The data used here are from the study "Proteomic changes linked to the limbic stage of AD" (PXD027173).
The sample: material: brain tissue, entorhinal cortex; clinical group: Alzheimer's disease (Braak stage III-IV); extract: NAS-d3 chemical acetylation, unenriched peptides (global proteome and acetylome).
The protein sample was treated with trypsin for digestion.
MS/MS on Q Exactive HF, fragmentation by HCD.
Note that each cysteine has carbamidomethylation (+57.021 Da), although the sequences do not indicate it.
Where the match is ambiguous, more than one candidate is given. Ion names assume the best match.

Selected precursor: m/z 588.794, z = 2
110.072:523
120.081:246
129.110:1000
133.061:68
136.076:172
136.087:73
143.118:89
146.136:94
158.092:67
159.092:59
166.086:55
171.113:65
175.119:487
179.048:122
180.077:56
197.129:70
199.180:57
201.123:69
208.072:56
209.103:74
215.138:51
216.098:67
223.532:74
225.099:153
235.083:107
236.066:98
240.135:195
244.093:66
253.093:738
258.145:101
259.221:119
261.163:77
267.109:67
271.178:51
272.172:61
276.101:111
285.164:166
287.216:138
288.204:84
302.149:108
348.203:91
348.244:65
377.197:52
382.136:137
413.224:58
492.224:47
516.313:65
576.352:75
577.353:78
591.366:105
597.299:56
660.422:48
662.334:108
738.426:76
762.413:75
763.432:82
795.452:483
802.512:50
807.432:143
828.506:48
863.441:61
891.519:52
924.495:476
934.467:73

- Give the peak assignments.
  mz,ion
110.072,imm. H
120.081,imm. F
158.092,y1-NH3
175.119,y1
225.099,a2
235.083,b2-H2O
253.093,b2
267.109,int. HE
271.178,y2-NH3
288.204,y2
382.136,b3
591.366,y5
738.426,y6
795.452,y7
924.495,y8

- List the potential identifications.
  DHEGFGFVLR
Confidence: very strong, 99%
Competing matches: n/a

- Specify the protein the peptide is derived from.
  SH3 and multiple ankyrin repeat domains protein 3 (SHANK3, Q9BYB0), residues 653 to 662.

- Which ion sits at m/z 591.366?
  m/z 591.366: y5, the last 5 residues (GFVLR), charge 1+.

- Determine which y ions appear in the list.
  y1, y2, y5, y6, y7 and y8.

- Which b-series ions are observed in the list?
  b2 and b3.